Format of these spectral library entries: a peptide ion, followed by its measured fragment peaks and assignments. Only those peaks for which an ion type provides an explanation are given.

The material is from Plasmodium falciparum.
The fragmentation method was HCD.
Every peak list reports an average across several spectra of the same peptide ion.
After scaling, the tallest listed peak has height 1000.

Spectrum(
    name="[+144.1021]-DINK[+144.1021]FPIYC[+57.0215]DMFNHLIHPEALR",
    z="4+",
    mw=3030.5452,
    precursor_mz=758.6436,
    Mz=[110.071, 136.075, 145.108, 175.118, 260.136, 288.202, 359.239, 380.234, 453.768, 478.279, 488.282, 502.296, 543.315, 558.836, 585.336, 640.370, 722.394, 723.407, 768.888, 769.388, 777.899, 835.484, 843.419, 906.528, 916.949, 948.557, 958.454],
    abundance=[256, 182, 190, 112, 68, 59, 186, 211, 219, 59, 110, 69, 60, 196, 1000, 98, 444, 146, 84, 134, 336, 431, 113, 130, 58, 122, 62],
    annotation=["immonium H", "immonium Y", "cleaved tag", "y1", "b1", "y2", "y3", "b4^2+", "b5^2+", "int. NHLI", "y4", "b6^2+", "y9^2+", "b7^2+", "y5", "b8^2+", "y6", "y6 iso1", "b10-H2O^2+", "b10-NH3^2+", "b10^2+", "y7", "b11^2+", "b5", "b12^2+", "y8", "y15^2+"]
)
Probability correct: 0.99

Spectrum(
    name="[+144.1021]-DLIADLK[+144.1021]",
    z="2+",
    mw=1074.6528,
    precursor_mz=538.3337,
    Mz=[145.107, 260.135, 291.216, 373.218, 404.298, 458.308, 486.302, 501.315, 519.325, 590.363, 672.368, 703.442, 816.528, 817.543],
    abundance=[157, 179, 1000, 115, 902, 123, 130, 239, 204, 388, 284, 149, 88, 60],
    annotation=["cleaved tag", "b1", "y1", "b2", "y2", "a3", "b3", "y3-H2O", "y3", "y4", "b5", "y5", "y6", "y6 iso1"]
)
Probability correct: 0.99

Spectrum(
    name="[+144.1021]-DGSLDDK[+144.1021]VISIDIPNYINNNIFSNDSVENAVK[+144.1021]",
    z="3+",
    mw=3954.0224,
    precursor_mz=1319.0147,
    Mz=[136.073, 145.105, 173.125, 183.109, 183.145, 184.068, 184.104, 186.083, 200.135, 201.119, 202.077, 211.140, 212.098, 216.093, 226.078, 228.129, 229.088, 229.114, 230.072, 244.088, 260.130, 278.108, 291.209, 325.180, 342.171, 343.130, 375.159, 388.225, 390.276, 404.183, 456.211, 461.312, 488.243, 510.257, 559.792, 575.354, 616.333, 632.293, 650.843, 659.849, 686.386, 704.397, 707.388, 747.318, 773.903, 830.445, 890.497, 1019.514, 1118.582, 1206.596, 1231.668, 1300.678, 1353.668, 1546.812],
    abundance=[194, 206, 51, 84, 74, 70, 53, 45, 90, 117, 52, 61, 448, 68, 68, 210, 167, 55, 70, 112, 72, 47, 1000, 43, 71, 83, 283, 61, 215, 46, 46, 141, 43, 125, 173, 151, 146, 143, 118, 120, 53, 250, 47, 186, 677, 81, 104, 149, 174, 82, 95, 43, 82, 119],
    annotation=["immonium Y", "cleaved tag", "int. SL-CO", "int. SL-H2O", "int. IP-CO", "int. SN-H2O", "int. PN-CO", "int. NA", "int. IN-CO", "int. SL", "int. SN", "int. IP", "int. PN", "int. EN-CO", "int. EN-H2O", "int. IN", "int. NN", "int. LD", "int. ND", "int. EN", "b1", "int. NY", "y1", "int. IPN", "int. INN", "int. NNN", "int. PNY", "int. DK[+144.1021]", "y2", "b3", "int. INNN", "y3", "int. IPNY", "b7^2+", "b8^2+", "y4", "b9^2+", "b5", "b10-H2O^2+", "b10^2+", "y5-H2O", "y5", "b11-H2O^2+", "b6", "b12^2+", "b13^2+", "y7", "b7", "b8", "y10", "b9", "b10-H2O", "y11", "b12"]
)
Probability correct: 0.99